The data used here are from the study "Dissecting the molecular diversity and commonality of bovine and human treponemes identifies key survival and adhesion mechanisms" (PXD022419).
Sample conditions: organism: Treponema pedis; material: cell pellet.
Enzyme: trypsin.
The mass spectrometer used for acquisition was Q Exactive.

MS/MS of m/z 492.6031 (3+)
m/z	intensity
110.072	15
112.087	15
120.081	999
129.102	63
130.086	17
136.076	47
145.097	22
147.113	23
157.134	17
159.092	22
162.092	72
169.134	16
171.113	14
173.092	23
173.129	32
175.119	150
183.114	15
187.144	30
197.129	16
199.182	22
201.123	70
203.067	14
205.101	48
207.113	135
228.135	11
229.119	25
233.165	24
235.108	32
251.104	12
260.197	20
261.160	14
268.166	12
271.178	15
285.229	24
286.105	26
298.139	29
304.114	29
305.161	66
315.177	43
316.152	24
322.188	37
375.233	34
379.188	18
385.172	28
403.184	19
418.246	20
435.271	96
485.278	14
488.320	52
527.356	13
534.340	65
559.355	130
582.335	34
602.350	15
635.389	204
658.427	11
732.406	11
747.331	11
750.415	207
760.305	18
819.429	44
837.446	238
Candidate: M[Oxidation]NKELDAVALSIR
Confidence: strong, 90%
Modified residues: oxidation on M1 | Formula: C62H110N18O21S | Error: +4.1 ppm | Explained intensity: 12% | Cleavages seen: 6 of 12 | Measured neutral mass: 1474.787 Da | Order taken from the database: M1-D6, S11-I12
Marked peaks: 112.09 Imm-R-17 | 175.12 y1 | 271.18 y2-17 | 375.23 y3 | 488.32 y4 | 559.36 y5 | 658.43 y6 | 747.33 b6
Apparently also in the isolation window: FSDTVIFR, 2+, precursor 492.76. Ions: 235.11 b2 | 322.19 y2 | 435.27 y3 | 534.34 y4 | 635.39 y5 | 750.42 y6 | 837.45 y7